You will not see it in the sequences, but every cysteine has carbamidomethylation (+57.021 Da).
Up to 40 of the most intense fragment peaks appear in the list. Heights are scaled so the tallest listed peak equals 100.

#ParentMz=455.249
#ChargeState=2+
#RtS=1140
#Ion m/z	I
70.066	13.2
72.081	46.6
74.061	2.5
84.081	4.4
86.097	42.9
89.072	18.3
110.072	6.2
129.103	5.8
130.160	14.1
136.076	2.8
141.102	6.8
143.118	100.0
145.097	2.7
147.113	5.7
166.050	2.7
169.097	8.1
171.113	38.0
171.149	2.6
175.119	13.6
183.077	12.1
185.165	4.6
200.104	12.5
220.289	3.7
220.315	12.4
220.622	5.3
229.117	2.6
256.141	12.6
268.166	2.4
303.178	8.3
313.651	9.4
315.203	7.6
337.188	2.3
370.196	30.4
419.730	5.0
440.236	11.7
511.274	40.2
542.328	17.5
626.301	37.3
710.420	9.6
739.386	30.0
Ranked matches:
1. AVLDAHQR, probability 99%
Chemical formula: C38H64N14O12; Explained intensity: 71%; Cleavages seen: 7 of 7; From protein: alpha-glucosidase (Mal-A5, Q5U124); Protein positions: 295-302; Organism: Drosophila melanogaster; Precursor neutral mass: 908.483 Da; Order not shown by the fragments: none
Ion assignments: {"72.081": "Imm-V", "86.097": "Imm-L/I", "110.072": "Imm-H", "143.118": "a2", "171.113": "b2", "175.119": "y1", "229.117": "internal LD", "256.141": "y4++", "303.178": "y2", "313.651": "y5++", "370.196": "y6++", "419.730": "y7++", "440.236": "y3", "511.274": "y4", "626.301": "y5", "739.386": "y6"}

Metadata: Derived from Drosophila melanogaster. Experimental condition: material: flight muscle. Digestion: trypsin. The spectra come from Q Exactive HF, and fragmentation was by HCD.